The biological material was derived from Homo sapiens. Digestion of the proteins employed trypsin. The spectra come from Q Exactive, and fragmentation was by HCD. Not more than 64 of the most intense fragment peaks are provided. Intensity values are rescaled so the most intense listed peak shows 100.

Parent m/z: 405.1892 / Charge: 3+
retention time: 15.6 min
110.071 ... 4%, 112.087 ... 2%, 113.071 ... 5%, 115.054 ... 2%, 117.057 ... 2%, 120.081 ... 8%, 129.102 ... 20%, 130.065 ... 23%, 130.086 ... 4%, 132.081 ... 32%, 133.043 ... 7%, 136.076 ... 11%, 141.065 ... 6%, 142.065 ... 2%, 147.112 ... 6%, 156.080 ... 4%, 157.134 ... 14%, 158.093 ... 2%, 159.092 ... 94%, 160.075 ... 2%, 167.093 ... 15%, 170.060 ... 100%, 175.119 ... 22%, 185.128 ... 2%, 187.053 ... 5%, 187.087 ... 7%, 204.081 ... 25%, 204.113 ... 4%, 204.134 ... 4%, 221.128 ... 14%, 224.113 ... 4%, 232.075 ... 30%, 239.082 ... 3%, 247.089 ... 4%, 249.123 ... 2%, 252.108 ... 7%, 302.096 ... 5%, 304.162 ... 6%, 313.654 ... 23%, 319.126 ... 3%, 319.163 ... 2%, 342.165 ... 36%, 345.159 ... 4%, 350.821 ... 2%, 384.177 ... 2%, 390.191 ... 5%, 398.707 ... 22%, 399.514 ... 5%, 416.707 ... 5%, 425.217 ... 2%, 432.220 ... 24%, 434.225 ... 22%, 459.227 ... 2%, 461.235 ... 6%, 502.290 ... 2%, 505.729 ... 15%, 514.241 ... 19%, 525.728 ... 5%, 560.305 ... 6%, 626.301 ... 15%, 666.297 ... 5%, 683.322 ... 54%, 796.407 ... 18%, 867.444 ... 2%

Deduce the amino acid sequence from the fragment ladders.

Precursor m/z 405.1892 at 3+ works out to 1212.546 Da neutral mass.

In the y series, reading runs from the C-terminus and begins at water plus a proton (19.018):
y1 175.119: +156.101 = R
y2 304.162: +129.043 = E
y3 432.220: +128.058 = Q
y4 626.301: +194.081 = H(+57.02)
y5 683.322: +57.021 = G
y6 796.407: +113.085 = L/I
y7 867.444: +71.037 = A
Delta mass, final y ion to intact peptide (MH+): 346.11 = possibly C(+57.02) + W (order not shown)

That gives <346.11>ALGH(cam)QER; these steps do not settle the rest. Mass does not tell L from I, so L stands for either.

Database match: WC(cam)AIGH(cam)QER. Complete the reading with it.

WC(cam) weighs 346.110, for the gap of 346.11.
Whole peptide: calculated 1212.546 Da, measured 1212.546.

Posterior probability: 0.90
Annotated peaks:
| m/z | ion |
|---|---|
| 175.119 | y1 |
| 304.162 | y2 |
| 432.220 | y3 |
| 626.301 | y4 |
| 313.654 | y4++ |
| 683.322 | y5 |
| 342.165 | y5++ |
| 796.407 | y6 |
| 398.707 | y6++ |
| 867.444 | y7 |
| 434.225 | y7++ |
| 514.241 | y8++ |
| 158.093 | y1-NH3 |
| 666.297 | y5-NH3 |
| 390.191 | y6-NH3++ |
| 425.217 | y7-H2O++ |
| 505.729 | y8-NH3++ |
| 319.126 | a2 |
| 399.514 | parent-NH3+++ |
| 157.134 | internal AI-CO |
| 185.128 | internal AI |
| 204.081 | internal C(cam)A-CO |
| 224.113 | internal GH(cam)-CO |
| 232.075 | internal C(cam)A |
| 252.108 | internal GH(cam) |
| 345.159 | internal C(cam)AI |
| 110.071 | Imm-H |
| 112.087 | Imm-R-NH3 |
| 133.043 | Imm-C(cam) |
| 159.092 | Imm-W |